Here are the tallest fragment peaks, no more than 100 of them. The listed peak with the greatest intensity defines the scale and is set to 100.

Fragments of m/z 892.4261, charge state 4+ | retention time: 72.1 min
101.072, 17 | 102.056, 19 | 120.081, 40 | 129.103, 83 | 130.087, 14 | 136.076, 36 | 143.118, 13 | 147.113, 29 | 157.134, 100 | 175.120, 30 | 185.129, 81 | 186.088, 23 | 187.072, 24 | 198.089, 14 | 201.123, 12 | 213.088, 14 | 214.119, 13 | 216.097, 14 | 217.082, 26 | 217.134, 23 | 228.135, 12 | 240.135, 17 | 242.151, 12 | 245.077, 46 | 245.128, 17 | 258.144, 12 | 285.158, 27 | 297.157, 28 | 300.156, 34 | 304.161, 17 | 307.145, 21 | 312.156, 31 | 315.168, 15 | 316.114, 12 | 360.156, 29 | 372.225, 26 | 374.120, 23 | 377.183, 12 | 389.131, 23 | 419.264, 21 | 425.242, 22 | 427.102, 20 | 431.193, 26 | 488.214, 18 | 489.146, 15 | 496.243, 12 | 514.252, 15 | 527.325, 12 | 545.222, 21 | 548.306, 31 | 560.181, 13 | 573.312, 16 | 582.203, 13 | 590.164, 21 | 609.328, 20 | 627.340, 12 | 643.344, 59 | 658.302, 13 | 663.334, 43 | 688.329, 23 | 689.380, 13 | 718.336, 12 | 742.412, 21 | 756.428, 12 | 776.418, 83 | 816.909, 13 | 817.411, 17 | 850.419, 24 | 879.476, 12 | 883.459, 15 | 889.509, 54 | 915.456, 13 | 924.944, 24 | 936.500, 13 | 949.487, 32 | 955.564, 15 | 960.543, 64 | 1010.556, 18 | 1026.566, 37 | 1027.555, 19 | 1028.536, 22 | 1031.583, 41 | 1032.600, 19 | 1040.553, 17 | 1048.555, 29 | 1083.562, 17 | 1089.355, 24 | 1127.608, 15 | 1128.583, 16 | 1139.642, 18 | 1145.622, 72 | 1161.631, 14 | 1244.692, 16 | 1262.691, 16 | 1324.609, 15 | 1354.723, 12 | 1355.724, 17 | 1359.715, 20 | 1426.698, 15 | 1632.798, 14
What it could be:
  IADEEDYAGEVKDLGLSESGEDVNAAILDESGKK (90%)
Modifications: none | Molecular formula: C150H240N38O62 | Bond coverage: 15 of 33 | Precursor neutral mass: 3565.675 Da
Fragment matches: [(102.056, "immonium E"), (129.103, "y1-H2O+"), (130.087, "y1-NH3+"), (136.076, "immonium Y"), (147.113, "y1+"), (157.134, "a2+"), (185.129, "b2+"), (240.135, "internal-GLS-H2O"), (258.144, "internal-GLS"), (285.158, "internal-VNA"), (300.156, "b3+"), (316.114, "internal-ADE"), (374.120, "internal-DEE"), (389.131, "internal-SGED"), (419.264, "y4+"), (489.146, "internal-DEED"), (548.306, "y5+"), (573.312, "y11++"), (663.334, "y6+"), (776.418, "y7+"), (816.909, "y16++"), (817.411, "y16++ isotope"), (889.509, "y8+"), (924.944, "y18++"), (960.543, "y9+"), (1031.583, "y10+"), (1127.608, "y11-H2O+"), (1128.583, "y11-NH3+"), (1145.622, "y11+"), (1244.692, "y12+"), (1359.715, "y13+"), (1632.798, "y16+")]

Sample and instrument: Derived from Homo sapiens. Recorded for this sample: material: liver tissue; method: LC-MS/MS, Q Exactive HF. Peptide fragmentation: HCD.